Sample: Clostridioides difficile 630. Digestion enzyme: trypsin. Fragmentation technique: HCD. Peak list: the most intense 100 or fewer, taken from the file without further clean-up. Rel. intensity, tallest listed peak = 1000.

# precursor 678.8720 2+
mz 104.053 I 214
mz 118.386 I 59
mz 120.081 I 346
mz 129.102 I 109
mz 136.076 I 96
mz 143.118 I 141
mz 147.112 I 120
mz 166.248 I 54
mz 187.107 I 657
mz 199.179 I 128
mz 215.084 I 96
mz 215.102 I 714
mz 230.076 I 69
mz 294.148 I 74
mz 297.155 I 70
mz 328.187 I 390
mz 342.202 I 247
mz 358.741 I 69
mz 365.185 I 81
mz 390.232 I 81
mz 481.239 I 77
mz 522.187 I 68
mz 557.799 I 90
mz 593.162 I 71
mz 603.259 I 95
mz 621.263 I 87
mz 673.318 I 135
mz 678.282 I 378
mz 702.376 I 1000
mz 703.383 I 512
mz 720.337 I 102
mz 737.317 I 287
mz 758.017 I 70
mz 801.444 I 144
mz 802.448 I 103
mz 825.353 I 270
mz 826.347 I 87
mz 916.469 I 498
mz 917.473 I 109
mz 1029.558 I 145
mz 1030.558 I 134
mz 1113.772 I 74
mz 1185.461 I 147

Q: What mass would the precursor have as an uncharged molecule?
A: First m/z − 1.00728, then × 2: 1355.729 Da.

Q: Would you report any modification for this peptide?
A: No.

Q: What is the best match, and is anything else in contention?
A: DVIIDVPSGASVGK
Estimated probability: 0.99

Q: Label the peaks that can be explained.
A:
- 129.102: y1-H2O
- 147.112: y1
- 187.107: a2
- 215.102: b2
- 328.187: b3
- 342.202: internal-IID
- 390.232: y4
- 702.376: y8
- 703.383: y8+i
- 801.444: y9
- 802.448: y9+i
- 916.469: y10
- 917.473: y10+i
- 1029.558: y11
- 1030.558: y11+i

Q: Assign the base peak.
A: It is y8 at m/z 702.376: the last 8 residues (PSGASVGK), charge 1+.